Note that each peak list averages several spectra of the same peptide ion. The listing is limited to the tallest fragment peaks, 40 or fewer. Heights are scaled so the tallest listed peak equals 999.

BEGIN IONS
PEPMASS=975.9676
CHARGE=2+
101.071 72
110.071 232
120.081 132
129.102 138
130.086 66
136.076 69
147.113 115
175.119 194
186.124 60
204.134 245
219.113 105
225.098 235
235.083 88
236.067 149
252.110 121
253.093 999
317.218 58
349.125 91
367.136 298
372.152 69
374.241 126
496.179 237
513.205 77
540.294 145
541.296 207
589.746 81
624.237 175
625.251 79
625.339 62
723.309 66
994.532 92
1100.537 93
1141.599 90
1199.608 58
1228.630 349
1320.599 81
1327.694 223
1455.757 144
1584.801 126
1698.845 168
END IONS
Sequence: DHNEQVSFAQAVTQGLGK plus a sodium ion in place of a proton (+21.982 Da), site not determined, probability 0.90
From protein: Threonine synthase (thrC, P00934) | Organism: Escherichia coli
Annotation:
b2	253.093
y12	1228.630
b3	367.136
b4	496.179
a2	225.098
immonium H	110.071
y13	1327.694
b5	624.237
y16	1698.845
y14	1455.757
immonium F	120.081
y15	1584.801
internal HN	252.110
internal FA	219.113
y10	994.532
b3-18	349.125
y11	1141.599
b2-18	235.083
b5+i	625.251
immonium Q	101.071
internal NEQ	372.152
b6	723.309

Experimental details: The origin of the sample is Escherichia coli. Fragmentation used: HCD.